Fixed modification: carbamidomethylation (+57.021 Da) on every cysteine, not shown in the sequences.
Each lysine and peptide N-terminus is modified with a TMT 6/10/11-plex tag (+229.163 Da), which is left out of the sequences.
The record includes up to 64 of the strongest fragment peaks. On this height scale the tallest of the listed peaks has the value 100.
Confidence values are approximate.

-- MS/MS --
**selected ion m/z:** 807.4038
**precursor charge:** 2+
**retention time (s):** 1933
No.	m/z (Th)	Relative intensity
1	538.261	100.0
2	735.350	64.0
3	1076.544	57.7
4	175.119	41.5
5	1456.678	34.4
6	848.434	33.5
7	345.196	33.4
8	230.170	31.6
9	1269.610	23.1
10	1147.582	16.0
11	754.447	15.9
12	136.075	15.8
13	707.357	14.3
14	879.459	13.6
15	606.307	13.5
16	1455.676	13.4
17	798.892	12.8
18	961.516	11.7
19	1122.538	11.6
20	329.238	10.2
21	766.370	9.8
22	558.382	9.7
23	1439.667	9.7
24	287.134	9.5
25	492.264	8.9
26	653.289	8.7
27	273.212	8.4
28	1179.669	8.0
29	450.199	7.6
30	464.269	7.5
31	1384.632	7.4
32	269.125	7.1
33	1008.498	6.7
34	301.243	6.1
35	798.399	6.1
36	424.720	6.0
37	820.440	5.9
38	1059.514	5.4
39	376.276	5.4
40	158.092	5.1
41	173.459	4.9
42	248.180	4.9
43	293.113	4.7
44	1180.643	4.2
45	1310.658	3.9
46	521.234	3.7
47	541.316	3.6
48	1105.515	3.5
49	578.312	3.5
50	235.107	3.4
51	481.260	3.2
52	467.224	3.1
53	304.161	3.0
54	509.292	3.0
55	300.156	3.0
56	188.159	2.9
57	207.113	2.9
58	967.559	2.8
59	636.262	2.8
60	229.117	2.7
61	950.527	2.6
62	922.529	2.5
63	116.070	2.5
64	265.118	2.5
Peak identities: y_1 = 175.119 | y_2 = 304.161 | y_3 = 467.224 | y_4 = 538.261 | y_5 = 653.289 | y_6 = 766.370 | y_7 = 879.459 | y_8 = 1008.498 | y_9 = 1122.538 | y_10 = 1269.610 | b_1 = 345.196 | b_2 = 492.264 | b_3 = 606.307 | b_4 = 735.350 | b_5 = 848.434 | b_6 = 961.516 | b_7 = 1076.544 | b_8 = 1147.582 | y_1-NH3 = 158.092 | y_2-NH3 = 287.134 | y_3-NH3 = 450.199 | y_4-NH3 = 521.234 | y_5-NH3 = 636.262 | y_9-NH3 = 1105.515 | b_7-NH3 = 1059.514 | a_2 = 464.269 | a_3 = 578.312 | a_4 = 707.357 | a_5 = 820.440 | parent-H2O(2+) = 798.399 | parent-NH3(2+) = 798.892 | int AY-CO = 207.113 | int LD = 229.117 | int AY = 235.107 | int YE-CO = 265.118 | int YE = 293.113 | int LDA = 300.156 | imm. Y = 136.075 | intact tag = 230.170
Hits:
* DFNEILDAYER [firm]
Modifications: only the fixed ones; Explained intensity: 77%; Order not fixed by the main ion series: none

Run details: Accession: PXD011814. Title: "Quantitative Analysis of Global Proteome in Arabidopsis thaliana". Organism(s): Arabidopsis thaliana. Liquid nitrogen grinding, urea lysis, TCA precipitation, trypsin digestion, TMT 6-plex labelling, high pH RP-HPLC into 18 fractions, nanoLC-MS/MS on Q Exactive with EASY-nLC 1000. The peptides come from proteins digested with trypsin. Peptides were fragmented with HCD and the spectra were recorded on Q Exactive.